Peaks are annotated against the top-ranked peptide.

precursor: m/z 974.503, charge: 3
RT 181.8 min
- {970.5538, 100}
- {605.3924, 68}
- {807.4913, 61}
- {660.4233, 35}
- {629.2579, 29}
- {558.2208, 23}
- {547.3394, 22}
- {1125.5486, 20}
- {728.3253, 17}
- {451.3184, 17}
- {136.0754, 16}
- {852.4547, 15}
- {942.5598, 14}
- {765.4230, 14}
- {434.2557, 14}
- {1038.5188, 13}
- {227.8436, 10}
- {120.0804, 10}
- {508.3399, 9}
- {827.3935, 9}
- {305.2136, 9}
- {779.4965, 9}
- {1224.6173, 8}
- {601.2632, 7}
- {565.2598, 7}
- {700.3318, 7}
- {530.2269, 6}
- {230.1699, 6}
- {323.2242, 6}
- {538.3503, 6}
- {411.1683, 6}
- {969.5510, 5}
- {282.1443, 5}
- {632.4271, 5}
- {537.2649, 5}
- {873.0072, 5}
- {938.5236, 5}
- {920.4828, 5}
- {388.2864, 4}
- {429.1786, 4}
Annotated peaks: 120.0804 -> immonium F, 136.0754 -> immonium Y, 282.1443 -> int. PPS, 305.2136 -> cleaved tag, 429.1786 -> int. PPSM[Oxidation], 434.2557 -> b1, 451.3184 -> y1, 508.3399 -> y2, 547.3394 -> b2, 558.2208 -> int. PPSM[Oxidation]E, 605.3924 -> y3, 629.2579 -> int. PPSM[Oxidation]EA, 632.4271 -> a3, 660.4233 -> b3, 765.4230 -> y4, 779.4965 -> a4, 807.4913 -> b4, 827.3935 -> y13-NH3++, 852.4547 -> y5, 942.5598 -> a5, 970.5538 -> b5, 1038.5188 -> y7, 1125.5486 -> y8, 1224.6173 -> y9
Peptide: [TMTpro]-ELLFYPPSM[Oxidation]EAVVSGESC[Carbamidomethyl]PGK[TMTpro]
How sure: very strong, 99%
Also possible: none found
PTMs: a TMTpro tag on the N-terminus, oxidation on M9, carbamidomethylation on C18 and a TMTpro tag on K21
Elemental formula: C118[13C]14H207N25[15N]4O40S2
Theoretical neutral mass: 2920.4848 Da
Share of listed intensity explained: 83%
Bond coverage: 13 of 20
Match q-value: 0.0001
Neutral mass: 2920.487 Da
Order not shown by the fragments: P6-V12, G15-E16

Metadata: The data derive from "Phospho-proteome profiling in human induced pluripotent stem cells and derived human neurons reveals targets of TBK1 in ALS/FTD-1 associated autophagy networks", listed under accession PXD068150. The sample was taken from Homo sapiens. Sample conditions: method: TMTpro 18-plex, Orbitrap HCD MS2. Cleaved with trypsin. Fragmentation: HCD.